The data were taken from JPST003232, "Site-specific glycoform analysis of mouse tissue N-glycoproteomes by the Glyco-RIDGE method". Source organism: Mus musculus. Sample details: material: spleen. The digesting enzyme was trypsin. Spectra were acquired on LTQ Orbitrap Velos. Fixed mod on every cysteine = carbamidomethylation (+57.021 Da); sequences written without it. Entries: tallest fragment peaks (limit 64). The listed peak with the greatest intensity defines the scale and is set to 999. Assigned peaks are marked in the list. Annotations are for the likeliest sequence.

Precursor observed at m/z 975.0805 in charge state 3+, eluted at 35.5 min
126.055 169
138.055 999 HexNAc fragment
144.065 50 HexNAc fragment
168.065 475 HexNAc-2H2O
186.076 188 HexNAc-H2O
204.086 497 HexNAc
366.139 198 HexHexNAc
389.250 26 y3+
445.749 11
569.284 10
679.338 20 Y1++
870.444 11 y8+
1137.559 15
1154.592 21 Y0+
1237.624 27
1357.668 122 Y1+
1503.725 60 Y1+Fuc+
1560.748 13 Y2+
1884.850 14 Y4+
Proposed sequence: GN[+1768.6395]ISAAHDITR
Chance of being right: 90%
Not ruled out: none in contention
Modified residues: an N-glycan of composition HexNAc4Hex5Fuc1 on N2; Calculated mass: 2922.2235 Da; Error: -1.3 ppm; Matched intensity: 92%; Bonds covered: 2 of 10; Protein's organism: Mus musculus; Observed mass: 2922.220 Da; Stretches of unproven order: G1-I3, S4-D8, I9-R11